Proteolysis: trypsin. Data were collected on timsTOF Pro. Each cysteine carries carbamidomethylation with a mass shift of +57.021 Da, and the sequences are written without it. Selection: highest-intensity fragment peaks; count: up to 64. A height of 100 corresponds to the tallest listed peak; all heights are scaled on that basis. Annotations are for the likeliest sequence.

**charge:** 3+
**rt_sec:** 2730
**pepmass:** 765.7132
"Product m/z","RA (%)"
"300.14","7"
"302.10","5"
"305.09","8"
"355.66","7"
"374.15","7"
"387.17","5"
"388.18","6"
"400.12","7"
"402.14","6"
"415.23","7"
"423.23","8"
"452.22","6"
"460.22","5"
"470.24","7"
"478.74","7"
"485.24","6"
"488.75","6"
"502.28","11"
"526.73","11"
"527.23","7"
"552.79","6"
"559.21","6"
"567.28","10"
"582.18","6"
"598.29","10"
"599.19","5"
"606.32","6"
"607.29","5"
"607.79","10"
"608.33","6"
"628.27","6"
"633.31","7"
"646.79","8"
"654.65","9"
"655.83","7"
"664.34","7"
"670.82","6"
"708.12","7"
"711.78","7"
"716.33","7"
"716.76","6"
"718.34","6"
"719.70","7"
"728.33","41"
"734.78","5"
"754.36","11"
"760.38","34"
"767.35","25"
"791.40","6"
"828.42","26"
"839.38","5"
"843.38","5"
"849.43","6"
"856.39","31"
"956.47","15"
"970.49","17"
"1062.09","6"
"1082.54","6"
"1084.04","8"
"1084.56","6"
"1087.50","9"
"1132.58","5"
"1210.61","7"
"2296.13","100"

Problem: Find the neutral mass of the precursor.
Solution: Neutral mass: 2294.118 Da; formula: (m/z − 1.00728) × 3.

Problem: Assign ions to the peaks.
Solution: y5^2+ = 300.14 | y6 +E = 728.33 | y7 +Q = 856.39 | y8^2+ +L = 485.24 | y9 +L = 1082.54 | y10 +Q = 1210.61 | y20^2+ = 1084.04 | b4 = 388.18 | b9 = 828.42 | b10 +Q = 956.47 | b10^2+ = 478.74 | b12^2+ +EQ = 607.29 | y6-H2O^2+ = 355.66 | y7-NH3 = 839.38 | b10-NH3^2+ = 470.24 | b12-H2O^2+ = 598.29

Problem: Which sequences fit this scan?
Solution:
1) KSGDGAAQLQEQLLQESAEHR | very strong

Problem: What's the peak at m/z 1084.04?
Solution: m/z 1084.04 corresponds to y20^2+, i.e. the last 20 residues (SGDGAAQLQEQLLQESAEHR), charge 2+.

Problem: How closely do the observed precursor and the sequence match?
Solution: The error is -3.2 ppm, given a calculated m/z of 765.7156.

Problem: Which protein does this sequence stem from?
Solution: Hexosyltransferase (LOC116067284, A0A8D0CVV0, Sander lucioperca), residues 213 to 233.